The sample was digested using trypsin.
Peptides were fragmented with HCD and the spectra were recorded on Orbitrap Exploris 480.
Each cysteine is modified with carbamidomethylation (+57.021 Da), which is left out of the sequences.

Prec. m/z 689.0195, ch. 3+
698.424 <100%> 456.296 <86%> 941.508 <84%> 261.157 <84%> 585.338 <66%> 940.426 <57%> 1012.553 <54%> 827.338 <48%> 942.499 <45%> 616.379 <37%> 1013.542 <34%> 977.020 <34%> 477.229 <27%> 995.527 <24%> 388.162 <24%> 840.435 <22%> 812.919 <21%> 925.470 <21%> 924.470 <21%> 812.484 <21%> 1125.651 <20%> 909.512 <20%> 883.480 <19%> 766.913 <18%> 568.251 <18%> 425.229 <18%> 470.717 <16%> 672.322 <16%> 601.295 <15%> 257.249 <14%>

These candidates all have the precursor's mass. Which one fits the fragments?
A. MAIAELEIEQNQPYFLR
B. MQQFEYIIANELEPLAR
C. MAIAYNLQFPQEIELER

Option B: MQQFEYIIANELEPLAR.

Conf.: firm, 99%
Ion assignments: y4 at 456.296 | y5 at 585.338 | y6 at 698.424 | y8 at 941.508 | y9 at 1012.553 | b3 at 388.162 | b6 at 827.338 | b7 at 940.426 | y8-NH3 at 924.470 | y9-NH3 at 995.527 | y8-NH3 iso1 at 925.470